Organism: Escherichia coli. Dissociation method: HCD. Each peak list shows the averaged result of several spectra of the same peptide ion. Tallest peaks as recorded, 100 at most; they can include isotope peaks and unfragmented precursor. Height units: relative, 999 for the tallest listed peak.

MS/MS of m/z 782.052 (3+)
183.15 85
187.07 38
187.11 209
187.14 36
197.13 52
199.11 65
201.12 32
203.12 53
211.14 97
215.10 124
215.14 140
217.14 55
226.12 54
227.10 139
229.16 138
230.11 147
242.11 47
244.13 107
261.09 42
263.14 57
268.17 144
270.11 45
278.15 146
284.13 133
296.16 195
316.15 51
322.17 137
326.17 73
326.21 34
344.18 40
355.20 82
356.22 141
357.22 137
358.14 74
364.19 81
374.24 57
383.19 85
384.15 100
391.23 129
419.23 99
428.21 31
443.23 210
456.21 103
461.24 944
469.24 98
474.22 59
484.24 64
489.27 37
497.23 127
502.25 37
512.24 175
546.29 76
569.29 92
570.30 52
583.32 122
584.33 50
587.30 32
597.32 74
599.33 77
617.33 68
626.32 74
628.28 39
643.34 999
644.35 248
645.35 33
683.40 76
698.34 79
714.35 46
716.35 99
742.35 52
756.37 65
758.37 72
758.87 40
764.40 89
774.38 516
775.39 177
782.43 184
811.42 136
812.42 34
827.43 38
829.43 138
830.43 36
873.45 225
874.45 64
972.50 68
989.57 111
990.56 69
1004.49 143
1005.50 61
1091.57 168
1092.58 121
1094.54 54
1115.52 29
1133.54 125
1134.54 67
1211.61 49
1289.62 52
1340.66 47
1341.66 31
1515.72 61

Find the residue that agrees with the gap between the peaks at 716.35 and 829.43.
Observed 113.08, residue mass 113.08, matched to leucine or isoleucine (L/I).

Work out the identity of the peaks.
187.11 (a2); 215.10 (b2); 270.11 (int. PGD); 284.13 (int. PEG); 316.15 (b3); 322.17 (y6++); 326.17 (int. TIE-H2O); 344.18 (int. TIE); 356.22 (int. IEL); 374.24 (y3); 383.19 (int. PEGV); 384.15 (int. PGDN); 456.21 (b5-H2O); 474.22 (b5); 489.27 (y4); 497.23 (int. PGDNI); 512.24 (int. PEGVE); 546.29 (y5); 569.29 (b6-H2O); 570.30 (b6-H2O isotope); 587.30 (b6); 643.34 (y6); 644.35 (y6 isotope); 645.35 (y6 2nd isotope); 698.34 (b7-H2O); 716.35 (b7); 756.37 (y7-H2O); 758.37 (y14++); 758.87 (y14++ isotope); 774.38 (y7); 775.39 (y7 isotope); 811.42 (b8-H2O); 812.42 (b8-H2O isotope); 829.43 (b8); 830.43 (b8 isotope); 873.45 (y8); 874.45 (y8 isotope); 1004.49 (y9); 1005.50 (y9 isotope); 1094.54 (b11-H2O); 1115.52 (y10-H2O); 1133.54 (y10); 1134.54 (y10 isotope); 1289.62 (y12); 1340.66 (b13); 1341.66 (b13 isotope); 1515.72 (y14)

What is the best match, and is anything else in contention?
DVTGTIELPEGVEMVMPGDNIK - secure